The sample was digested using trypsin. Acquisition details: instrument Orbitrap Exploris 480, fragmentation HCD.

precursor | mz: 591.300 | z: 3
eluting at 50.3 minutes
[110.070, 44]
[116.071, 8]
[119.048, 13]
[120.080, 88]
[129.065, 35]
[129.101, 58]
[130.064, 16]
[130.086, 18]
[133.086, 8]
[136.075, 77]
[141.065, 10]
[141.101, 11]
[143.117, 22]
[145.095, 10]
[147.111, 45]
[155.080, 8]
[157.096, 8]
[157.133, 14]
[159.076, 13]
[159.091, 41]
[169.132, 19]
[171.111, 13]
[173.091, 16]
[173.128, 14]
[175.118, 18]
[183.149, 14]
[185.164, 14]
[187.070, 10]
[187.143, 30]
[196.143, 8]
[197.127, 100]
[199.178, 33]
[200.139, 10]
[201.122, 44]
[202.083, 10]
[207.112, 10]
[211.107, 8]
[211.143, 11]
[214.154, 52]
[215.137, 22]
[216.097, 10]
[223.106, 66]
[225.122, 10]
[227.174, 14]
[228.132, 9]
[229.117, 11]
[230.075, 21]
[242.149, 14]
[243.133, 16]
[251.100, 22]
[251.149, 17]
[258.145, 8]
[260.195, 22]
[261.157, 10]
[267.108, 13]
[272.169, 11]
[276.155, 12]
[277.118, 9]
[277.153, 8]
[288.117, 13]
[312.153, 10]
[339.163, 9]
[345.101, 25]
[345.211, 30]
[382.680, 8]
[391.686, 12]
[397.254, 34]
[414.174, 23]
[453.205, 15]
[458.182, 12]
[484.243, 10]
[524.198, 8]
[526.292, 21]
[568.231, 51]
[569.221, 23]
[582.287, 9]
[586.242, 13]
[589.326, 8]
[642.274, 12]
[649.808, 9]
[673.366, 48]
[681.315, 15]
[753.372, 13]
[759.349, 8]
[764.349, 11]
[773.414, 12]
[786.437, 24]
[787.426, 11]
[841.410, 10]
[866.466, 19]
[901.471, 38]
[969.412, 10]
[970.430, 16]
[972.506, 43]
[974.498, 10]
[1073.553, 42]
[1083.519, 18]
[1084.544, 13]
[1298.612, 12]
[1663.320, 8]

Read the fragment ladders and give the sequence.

From precursor m/z 591.300 and charge 3+, the neutral mass comes to 1770.878 Da.

The y-ion series, read from the C-terminus, with a start of 19.018 (water plus a proton):
y1 147.111: +128.093 = K
y2 260.195: +113.084 = L/I
y3 397.254: +137.059 = H
y4 526.292: +129.038 = E
y5 673.366: +147.074 = F
y6 786.437: +113.071 = L/I
y7 901.471: +115.034 = D
y8 972.506: +71.035 = A
y9 1073.553: +101.047 = T
Gap from the last y ion to MH+: 698.33 = an open gap

b ions, from the N-terminus, starting at a proton (1.007):
b2 242.149: +241.142 = a gap, perhaps L/I + Q
b? 586.242: +344.093 = an open gap

Joining the ladders at b 586.242 and y 1073.553: 113.10 = L/I

These steps get as far as {241.142}{344.093}LTADLFEHLK, leaving the gaps open. L stands for leucine or isoleucine, which have the same mass.

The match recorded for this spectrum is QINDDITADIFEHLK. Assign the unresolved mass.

The gap of 241.142 is QI, calculated 241.143.
The gap of 344.093 is NDD, calculated 344.097.
Its calculated mass is 1770.879 Da, and the precursor gives 1770.878.

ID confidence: very strong, 99%
Matched peaks:
immonium F	120.08
y1-H2O	129.10
a2	214.15
b5-H2O	568.23
y5	673.37
y1	147.11
immonium H	110.07
y8	972.51
y9	1073.55
y7	901.47
y3	397.25
internal NDD	345.10
y6	786.44
b5-NH3	569.22
internal FEH	414.17
y2	260.20
y4	526.29
y1-NH3	130.09
b6-H2O	681.32
b4-H2O	453.21
b2	242.15
b5	586.24
internal TAD	288.12
internal INDD	458.18
b9-NH3	969.41
b2-NH3	225.12
b3-NH3	339.16